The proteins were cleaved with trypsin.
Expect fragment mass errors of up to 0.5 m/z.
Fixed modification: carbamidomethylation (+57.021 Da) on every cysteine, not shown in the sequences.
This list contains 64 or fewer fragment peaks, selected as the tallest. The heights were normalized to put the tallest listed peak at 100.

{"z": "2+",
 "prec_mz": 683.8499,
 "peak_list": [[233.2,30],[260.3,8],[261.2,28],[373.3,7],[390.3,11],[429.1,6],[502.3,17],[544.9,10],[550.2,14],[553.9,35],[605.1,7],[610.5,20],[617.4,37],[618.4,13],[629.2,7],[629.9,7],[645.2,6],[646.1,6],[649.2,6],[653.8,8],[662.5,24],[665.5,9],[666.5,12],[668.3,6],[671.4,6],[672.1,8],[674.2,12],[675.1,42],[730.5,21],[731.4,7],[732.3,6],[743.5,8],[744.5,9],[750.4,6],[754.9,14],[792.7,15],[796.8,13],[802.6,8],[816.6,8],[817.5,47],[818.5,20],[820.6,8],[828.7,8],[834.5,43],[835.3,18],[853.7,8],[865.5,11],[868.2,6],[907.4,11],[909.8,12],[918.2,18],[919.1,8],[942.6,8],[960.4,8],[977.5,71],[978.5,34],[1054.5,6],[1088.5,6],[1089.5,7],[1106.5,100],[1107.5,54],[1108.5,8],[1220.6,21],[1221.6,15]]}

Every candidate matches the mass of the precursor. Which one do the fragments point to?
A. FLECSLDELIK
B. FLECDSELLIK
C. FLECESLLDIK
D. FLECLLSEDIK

FLECSLDELIK, choice A. Matched b and y fragment ions: 16 for A, 13 for B, 11 for C and 11 for D.

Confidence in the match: very high
Peak labels: 233.2 [a2+]; 260.3 [y2+]; 261.2 [b2+]; 373.3 [y3+]; 390.3 [b3+]; 502.3 [y4+]; 544.9 [y9-H2O++]; 550.2 [b4+]; 553.9 [y9++]; 610.5 [y10++]; 617.4 [y5+]; 618.4 [y5+ isotope]; 675.1 [p-H2O++]; 730.5 [y6+]; 731.4 [y6+ isotope]; 750.4 [b6+]; 817.5 [y7+]; 818.5 [y7+ isotope]; 960.4 [y8-NH3+]; 977.5 [y8+]; 978.5 [y8+ isotope]; 1088.5 [y9-H2O+]; 1106.5 [y9+]; 1220.6 [b10+]; 1221.6 [b10+ isotope]